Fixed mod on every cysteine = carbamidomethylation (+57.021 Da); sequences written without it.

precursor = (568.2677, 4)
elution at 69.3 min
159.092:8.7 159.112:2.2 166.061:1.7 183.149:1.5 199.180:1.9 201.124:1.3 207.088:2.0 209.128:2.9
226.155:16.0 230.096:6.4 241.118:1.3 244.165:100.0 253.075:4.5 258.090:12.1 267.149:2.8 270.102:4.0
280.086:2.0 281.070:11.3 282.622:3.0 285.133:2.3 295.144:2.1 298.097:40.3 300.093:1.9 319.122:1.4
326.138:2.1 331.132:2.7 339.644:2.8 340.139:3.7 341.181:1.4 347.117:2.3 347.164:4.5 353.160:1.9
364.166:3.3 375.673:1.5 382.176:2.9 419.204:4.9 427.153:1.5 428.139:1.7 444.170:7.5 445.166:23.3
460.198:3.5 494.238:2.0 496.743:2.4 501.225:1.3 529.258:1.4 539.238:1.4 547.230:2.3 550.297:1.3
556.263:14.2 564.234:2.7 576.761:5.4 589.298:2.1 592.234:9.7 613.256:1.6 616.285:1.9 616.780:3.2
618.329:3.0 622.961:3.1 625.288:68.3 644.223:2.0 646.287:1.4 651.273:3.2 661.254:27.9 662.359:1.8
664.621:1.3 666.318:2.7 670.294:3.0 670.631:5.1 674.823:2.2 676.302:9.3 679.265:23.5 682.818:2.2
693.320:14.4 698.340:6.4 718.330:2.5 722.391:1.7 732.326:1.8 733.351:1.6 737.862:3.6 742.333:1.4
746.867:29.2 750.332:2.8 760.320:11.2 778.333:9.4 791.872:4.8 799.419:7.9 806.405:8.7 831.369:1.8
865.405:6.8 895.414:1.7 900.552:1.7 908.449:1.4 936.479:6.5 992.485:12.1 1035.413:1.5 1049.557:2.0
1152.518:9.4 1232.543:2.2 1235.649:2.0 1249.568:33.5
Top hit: CHFFSVPCWLHHRFDPK
Conf.: 0.99
Alternative assignments: n/a
Modifications: only the fixed ones; Monoisotopic mass: 2269.0462 Da; Bond coverage: 12 of 16; Species: Homo sapiens; Neutral mass: 2269.042 Da; Residues the ladder does not order: C1-H2, R13-D15, P16-K17
Fragment assignments:
y2 244.17
b2 298.10
y11(2+) 746.87
b5-18 661.25
b5 679.27
b3 445.17
y2-18 226.16
int. HRFD 556.26
int. PC 258.09
b6-18 760.32
b4 592.23
b6 778.33
b15(3+) 676.30
imm(W) 159.09
y6 799.42
int. PCW 444.17
y7 936.48
int. PC-28 230.10
y10(2+) 698.34
int. RFD 419.20
a2 270.10
b5(2+) 340.14
y11-18(2+) 737.86
int. CWL 460.20
int. FFS-18 364.17
a5 651.27
y9(2+) 618.33
int. FFS 382.18
y6(3+) 267.15
b5-18(2+) 331.13
int. HF 285.13
int. CW 347.12
int. FF 295.14
y9 1235.65
y8 1049.56
b2-18 280.09
int. PCWLHH 831.37
y5 662.36
b8 1035.41
b3-18 427.15
int. CW-28 319.12
y3-18 341.18

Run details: The sample was prepared from Homo sapiens. Experimental condition: material: lung tissue; clinical group: lung adenocarcinoma tumor; method: nanoLC-MS/MS, Q Exactive Plus, data-dependent, label-free. Proteolytic enzyme: trypsin. Precursors were fragmented using HCD.